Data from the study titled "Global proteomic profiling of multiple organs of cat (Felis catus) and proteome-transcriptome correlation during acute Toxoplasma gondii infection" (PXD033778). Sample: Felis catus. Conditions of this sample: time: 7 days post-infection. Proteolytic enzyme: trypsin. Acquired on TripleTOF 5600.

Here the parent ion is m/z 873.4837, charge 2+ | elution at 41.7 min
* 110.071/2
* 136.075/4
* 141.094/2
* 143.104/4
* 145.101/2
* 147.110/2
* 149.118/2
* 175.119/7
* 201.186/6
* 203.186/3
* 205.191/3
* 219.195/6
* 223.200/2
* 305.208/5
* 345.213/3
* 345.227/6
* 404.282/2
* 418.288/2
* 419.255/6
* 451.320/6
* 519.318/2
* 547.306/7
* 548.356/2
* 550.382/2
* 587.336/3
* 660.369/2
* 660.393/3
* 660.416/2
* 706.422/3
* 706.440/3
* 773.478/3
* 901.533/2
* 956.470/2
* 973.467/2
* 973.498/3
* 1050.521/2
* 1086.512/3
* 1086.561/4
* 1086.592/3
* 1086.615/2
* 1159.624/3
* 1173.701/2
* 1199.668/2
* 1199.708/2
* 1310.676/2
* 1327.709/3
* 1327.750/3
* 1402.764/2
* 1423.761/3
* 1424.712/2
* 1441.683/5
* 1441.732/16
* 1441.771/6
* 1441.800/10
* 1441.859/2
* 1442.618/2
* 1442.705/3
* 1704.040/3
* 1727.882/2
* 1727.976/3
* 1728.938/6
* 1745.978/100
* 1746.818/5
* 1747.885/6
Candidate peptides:
1. [+304.2054]-NQLLQEELEGLR | high
Mods: an iTRAQ 8-plex tag on the N-terminus; Molecular formula: C68[13C]7H128N21[15N]O25; Calculated monoisotopic mass: 1744.9626 Da; Share of listed intensity explained: 53%; Bond coverage: 8 of 11; Protein match: Periplakin (PPL, A0ABI7WEE3); Precursor neutral mass: 1744.953 Da; Order not fixed by the main ion series: L8-E9, G10-L11
Assigned peaks:
175.119	y1
345.227	y3
419.255	b1
519.318	a2
547.306	b2
660.393	b3
773.478	b4
901.533	b5
956.470	y8-NH3
973.498	y8
1086.592	y9
1159.624	b7
1199.668	y10
1310.676	y11-NH3
1327.709	y11
1441.732	b10-NH3
1745.978	prec